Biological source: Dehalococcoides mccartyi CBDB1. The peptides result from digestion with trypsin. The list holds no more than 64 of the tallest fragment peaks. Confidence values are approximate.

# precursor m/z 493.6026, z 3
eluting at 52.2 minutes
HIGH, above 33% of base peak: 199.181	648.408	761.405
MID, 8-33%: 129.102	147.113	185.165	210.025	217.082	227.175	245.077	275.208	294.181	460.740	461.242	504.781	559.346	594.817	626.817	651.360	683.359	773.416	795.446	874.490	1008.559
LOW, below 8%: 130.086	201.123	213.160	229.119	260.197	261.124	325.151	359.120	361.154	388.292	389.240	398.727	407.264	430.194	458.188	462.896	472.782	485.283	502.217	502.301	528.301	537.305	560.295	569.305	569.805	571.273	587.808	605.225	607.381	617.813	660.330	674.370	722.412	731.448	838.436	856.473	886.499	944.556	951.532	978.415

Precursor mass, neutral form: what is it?
Take the m/z, subtract 1.00728, multiply what remains by 3, and you get 1477.786 Da.

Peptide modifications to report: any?
Yes, the peptide carries oxidation on M8.

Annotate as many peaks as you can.
147.113,y1 +K
275.208,y2 +K
388.292,y3 +I
648.408,y5 +PY
795.446,y6 +M[Oxidation]
951.532,y8 +GV
1008.559,y9 +G
504.781,y9++
569.305,y10++ +E
626.817,y11++ +D
683.359,y12++ +L
227.175,b2 +IL
129.102,y1-H2O
130.086,y1-NH3
731.448,y6-CH4SO
944.556,y9-CH4SO
472.782,y9-CH4SO++
537.305,y10-CH4SO++
560.295,y10-H2O++
594.817,y11-CH4SO++
617.813,y11-H2O++
651.360,y12-CH4SO++
199.181,a2
201.123,int(LD-CO)
217.082,int(DE-CO)
229.119,int(LD)
245.077,int(DE)
261.124,int(PY)
359.120,int(DEGG)
361.154,int(GGVM[Oxidation])
502.301,int(PYIK)
569.805,y10++ 13C

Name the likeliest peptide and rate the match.
* ILDEGGVM[Oxidation]PYIKK	very high
Apparently also in the isolation window: LLSDAVELK (2+), giving y2 260.197, y3 389.240, y5 559.346, y6 674.370, y7 761.405, y8 874.490